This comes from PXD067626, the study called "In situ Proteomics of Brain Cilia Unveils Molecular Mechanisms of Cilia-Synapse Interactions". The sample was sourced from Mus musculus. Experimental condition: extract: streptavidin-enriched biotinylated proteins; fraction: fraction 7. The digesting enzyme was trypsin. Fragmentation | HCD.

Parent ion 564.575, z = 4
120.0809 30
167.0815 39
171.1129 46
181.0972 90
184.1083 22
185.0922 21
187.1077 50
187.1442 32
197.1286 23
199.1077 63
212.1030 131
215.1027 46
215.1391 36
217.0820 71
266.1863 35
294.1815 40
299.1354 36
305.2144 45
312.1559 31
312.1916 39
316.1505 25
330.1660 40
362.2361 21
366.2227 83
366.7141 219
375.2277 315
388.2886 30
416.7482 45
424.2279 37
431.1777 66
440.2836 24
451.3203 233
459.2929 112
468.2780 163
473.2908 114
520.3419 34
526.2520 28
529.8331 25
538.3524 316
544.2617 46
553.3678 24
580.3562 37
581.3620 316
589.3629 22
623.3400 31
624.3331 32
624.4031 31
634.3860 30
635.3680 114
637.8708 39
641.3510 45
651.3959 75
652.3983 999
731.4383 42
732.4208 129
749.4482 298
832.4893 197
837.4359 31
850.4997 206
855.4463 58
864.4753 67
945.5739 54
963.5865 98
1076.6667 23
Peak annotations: y1 +K[TMTpro] at 451.32 | y2 +S at 538.35 | y4^2+ +PN at 375.23 | y5 +D at 864.48 | b1 +[TMTpro]-Y at 468.28 | b2 +L at 581.36 | b3 +A at 652.40 | b4 +P at 749.45 | b5 +T at 850.50 | b6 +I at 963.59 | b7 +L at 1076.67 | y2-18 at 520.34 | y3-17 at 635.37 | y4-17 at 732.42 | y4-18^2+ at 366.22 | y4-17^2+ at 366.71 | y5-17^2+ at 424.23 | b3-18 at 634.39 | b4-18 at 731.44 | b5-18 at 832.49 | b6-18 at 945.57 | a1 at 440.28 | a2 at 553.37 | a3 at 624.40 | internal-PT-28 at 171.11 | internal-PT-18 at 181.10 | internal-PN-28 at 184.11 | internal-DV-28 at 187.11 | internal-TI-28 at 187.14 | internal-TI-18 at 197.13 | internal-PT at 199.11 | internal-PN at 212.10 | internal-DV at 215.10 | internal-TI at 215.14 | internal-TD at 217.08 | internal-PTI-18 at 294.18 | internal-PNS at 299.14 | internal-VDP at 312.16 | internal-PTI at 312.19 | internal-TDV at 316.15 | internal-LTD at 330.17 | internal-TDVD at 431.18 | internal-PTILTD at 641.35 | intact tag at 305.21
Sequence: [TMTpro]-YLAPTILTDVDPNSK[TMTpro]
Match confidence: 99%
Mods: a TMTpro tag on the N-terminus and a TMTpro tag on K15; Elemental formula: C90[13C]14H169N19[15N]4O31; Explained intensity: 85%; Bond coverage: 11 of 14; Measured neutral mass: 2254.271 Da; Order not shown by the fragments: T8-V10, P12-N13